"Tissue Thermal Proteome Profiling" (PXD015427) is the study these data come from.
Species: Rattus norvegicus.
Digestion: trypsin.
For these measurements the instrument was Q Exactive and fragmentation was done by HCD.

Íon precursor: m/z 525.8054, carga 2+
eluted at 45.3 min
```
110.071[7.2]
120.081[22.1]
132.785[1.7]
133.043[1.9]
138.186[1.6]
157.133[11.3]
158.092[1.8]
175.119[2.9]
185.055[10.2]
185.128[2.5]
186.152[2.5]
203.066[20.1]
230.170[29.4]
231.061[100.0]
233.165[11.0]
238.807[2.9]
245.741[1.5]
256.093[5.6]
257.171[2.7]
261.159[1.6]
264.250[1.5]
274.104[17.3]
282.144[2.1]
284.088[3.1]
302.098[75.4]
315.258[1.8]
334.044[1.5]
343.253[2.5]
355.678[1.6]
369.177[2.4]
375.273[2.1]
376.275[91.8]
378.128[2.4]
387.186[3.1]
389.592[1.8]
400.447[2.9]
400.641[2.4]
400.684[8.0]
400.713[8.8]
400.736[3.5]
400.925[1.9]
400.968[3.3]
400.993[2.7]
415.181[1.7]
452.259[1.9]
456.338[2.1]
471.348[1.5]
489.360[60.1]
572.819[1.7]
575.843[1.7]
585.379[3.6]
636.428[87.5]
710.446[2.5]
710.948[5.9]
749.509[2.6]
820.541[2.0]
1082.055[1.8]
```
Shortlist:
1. DDAIFIK(+229.16) 0.95
Mods: a TMT 6/10/11-plex tag on K7
Molecular formula: C46[13C]4H80N9[15N]O14
Mass error: +0.2 ppm
Explained intensity: 82%
Cleavages seen: 5 of 6
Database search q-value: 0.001
From protein: TNF receptor-associated factor (Traf2, B5DFH7)
Measured neutral mass: 1049.596 Da
Stretches of unproven order: none
Labelled peaks: 376.275 is y(1) | 489.360 is y(2) | 636.428 is y(3) | 749.509 is y(4) | 820.541 is y(5) | 231.061 is b(2) | 302.098 is b(3) | 415.181 is b(4) | 471.348 is y(2)-18 | 284.088 is b(3)-18 | 203.066 is a(2) | 274.104 is a(3) | 387.186 is a(4) | 157.133 is AI-28 internal | 185.128 is AI internal | 233.165 is IF-28 internal | 261.159 is IF internal | 120.081 is Imm-F | 230.170 is intact tag